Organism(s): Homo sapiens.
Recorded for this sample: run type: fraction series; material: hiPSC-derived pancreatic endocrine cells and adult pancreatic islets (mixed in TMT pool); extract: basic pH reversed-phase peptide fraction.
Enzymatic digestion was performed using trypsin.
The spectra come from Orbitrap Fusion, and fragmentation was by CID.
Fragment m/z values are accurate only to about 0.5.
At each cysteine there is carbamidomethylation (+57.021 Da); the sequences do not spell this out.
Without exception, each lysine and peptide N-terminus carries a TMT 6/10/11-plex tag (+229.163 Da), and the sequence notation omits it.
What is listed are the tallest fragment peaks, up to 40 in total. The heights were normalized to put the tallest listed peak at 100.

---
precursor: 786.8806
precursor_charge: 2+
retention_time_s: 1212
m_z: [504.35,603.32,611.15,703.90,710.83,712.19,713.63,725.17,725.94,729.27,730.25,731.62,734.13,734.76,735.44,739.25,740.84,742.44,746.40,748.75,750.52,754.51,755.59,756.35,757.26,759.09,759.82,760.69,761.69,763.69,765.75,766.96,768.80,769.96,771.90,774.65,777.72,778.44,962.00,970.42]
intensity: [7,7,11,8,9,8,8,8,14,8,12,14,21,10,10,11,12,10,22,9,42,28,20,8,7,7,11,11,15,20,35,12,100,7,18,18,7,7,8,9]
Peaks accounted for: 611.15 [y6], 970.42 [y9], 504.35 [b2], 603.32 [b3], 777.72 [prec-H2O 2+]
Sequence: CNVQACPGGPQR (prob. 90%)
Modified residues: only the fixed ones | Elemental formula: C60[13C]4H106N21[15N]O20S2 | Monoisotopic mass: 1571.7500 Da | Mass error: -2.1 ppm | Matched intensity: 7% | Bonds covered: 3 of 11 | Protein match: Hemicentin-1 (HMCN1, Q96RW7) | Protein's organism: Homo sapiens | Neutral mass: 1571.747 Da | Order not shown by the fragments: C1-N2, Q4-C6, P7-R12